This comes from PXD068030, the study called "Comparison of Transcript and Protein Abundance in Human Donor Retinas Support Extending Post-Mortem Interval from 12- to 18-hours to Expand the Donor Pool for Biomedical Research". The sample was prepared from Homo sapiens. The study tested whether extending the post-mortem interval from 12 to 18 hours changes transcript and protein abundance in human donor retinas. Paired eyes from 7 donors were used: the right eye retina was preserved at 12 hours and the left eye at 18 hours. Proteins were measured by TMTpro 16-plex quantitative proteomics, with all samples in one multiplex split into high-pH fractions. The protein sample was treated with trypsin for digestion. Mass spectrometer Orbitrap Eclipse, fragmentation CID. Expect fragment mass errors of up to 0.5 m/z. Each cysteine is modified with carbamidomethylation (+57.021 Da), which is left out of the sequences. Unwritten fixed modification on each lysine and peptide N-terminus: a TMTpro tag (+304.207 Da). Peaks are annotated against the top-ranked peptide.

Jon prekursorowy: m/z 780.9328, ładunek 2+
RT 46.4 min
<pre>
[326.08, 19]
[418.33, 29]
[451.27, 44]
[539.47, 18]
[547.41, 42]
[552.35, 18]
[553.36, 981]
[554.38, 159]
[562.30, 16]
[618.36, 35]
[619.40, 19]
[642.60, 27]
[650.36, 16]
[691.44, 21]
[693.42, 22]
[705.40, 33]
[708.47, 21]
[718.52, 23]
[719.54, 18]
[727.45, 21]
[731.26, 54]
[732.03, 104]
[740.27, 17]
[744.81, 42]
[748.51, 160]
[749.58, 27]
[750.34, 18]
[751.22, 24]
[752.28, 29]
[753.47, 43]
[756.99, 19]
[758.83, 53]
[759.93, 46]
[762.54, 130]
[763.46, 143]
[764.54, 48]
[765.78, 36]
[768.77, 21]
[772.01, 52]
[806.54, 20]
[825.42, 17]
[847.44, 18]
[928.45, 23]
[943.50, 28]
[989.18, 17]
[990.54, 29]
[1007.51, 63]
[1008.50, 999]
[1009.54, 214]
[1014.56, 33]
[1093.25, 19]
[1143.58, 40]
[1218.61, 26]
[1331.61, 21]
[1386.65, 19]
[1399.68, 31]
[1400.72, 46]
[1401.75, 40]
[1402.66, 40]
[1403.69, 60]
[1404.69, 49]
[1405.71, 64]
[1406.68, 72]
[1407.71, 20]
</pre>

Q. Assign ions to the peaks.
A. y5+ 553.36, y9+ 943.50, y10+ +A 1014.56, y11+ +E 1143.58, b1+ +L 418.33, b2+ +E 547.41, b3+ +A 618.36, b4+ +S 705.40, b7+ +TSD 1008.50, b9+ +PL 1218.61, b7-H2O+ 990.54, p-H2O++ 772.01, y5+ isotope 554.38, b3+ isotope 619.40, b7+ isotope 1009.54

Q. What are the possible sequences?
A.
  LEASTSDPLPAR, secure, 99%

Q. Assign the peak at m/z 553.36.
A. The identity of the m/z 553.36 peak is y5+: the last 5 residues (PLPAR), charge 1+.

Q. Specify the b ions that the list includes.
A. b1, b2, b3, b4, b7 and b9.

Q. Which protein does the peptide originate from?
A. PH and SEC7 domain-containing protein 1 (PSD, A5PKW4), residues 151 to 162.

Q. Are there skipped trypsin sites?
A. No missed cleavages.